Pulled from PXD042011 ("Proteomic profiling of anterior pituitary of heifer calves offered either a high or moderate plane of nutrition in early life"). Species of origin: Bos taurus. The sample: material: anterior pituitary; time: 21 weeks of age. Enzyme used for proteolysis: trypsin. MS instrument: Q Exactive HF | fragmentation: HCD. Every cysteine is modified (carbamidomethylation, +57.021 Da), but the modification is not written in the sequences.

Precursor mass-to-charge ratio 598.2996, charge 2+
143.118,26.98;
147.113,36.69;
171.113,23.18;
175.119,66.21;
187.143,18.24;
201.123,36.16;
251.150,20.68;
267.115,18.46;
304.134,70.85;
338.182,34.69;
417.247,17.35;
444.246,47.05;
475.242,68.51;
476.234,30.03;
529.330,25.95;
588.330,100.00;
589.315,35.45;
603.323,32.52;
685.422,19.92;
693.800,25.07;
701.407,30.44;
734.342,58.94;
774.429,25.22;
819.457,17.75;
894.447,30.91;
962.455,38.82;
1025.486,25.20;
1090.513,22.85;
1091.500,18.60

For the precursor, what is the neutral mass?
From (m/z − 1.00728) × 2 we get 1194.585 Da.

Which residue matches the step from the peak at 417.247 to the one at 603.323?
The residue matching the gap of 186.076 is tryptophan (W), residue mass 186.079.

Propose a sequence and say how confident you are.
{"GLMYQWIER": "secure, 99%"}

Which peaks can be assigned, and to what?
143.118 is a2; 171.113 is b2; 175.119 is y1; 417.247 is y3; 603.323 is y4; 894.447 is y6; 1025.486 is y7